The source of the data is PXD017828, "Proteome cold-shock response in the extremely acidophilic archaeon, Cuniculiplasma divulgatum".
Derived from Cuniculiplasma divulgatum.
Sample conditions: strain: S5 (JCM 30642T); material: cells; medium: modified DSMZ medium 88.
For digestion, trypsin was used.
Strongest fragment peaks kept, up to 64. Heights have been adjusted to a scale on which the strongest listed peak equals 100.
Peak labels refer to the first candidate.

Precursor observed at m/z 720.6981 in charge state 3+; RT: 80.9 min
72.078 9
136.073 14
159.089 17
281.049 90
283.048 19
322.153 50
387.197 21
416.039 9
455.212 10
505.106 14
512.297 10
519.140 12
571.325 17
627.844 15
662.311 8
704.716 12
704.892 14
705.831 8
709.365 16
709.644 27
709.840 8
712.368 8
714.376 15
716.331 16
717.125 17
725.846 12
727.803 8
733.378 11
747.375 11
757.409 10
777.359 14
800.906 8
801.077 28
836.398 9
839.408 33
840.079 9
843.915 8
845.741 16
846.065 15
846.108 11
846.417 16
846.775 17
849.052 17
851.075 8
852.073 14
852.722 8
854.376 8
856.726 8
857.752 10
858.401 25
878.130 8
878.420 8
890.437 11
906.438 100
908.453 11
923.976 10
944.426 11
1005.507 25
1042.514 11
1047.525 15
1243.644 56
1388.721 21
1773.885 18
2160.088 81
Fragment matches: 387.20 [y3 +PDR]; 571.33 [y5 +AL]; 906.44 [y8 +GYD]; 1005.51 [y9 +V]; 1042.51 [b9]; 1773.89 [b16]; 714.38 [y13-NH3^2+]; 2160.09 [prec]; 136.07 [imm(Y)]
Possible identities:
1) ESELQEVVQLVGYDALPDR	strong, 90%
Mods: none
Calculated mass: 2159.0746 Da
Backbone bonds with an ion: 5 of 18
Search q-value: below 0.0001
From protein: A-type ATP synthase subunit A (atpA, A0A1N5S1F9)
Position in protein: 464-482
Organism: Cuniculiplasma divulgatum
Neutral mass: 2159.072 Da
Residues whose order the peaks leave open: E1-Q9, G12-D14, A15-L16, P17-R19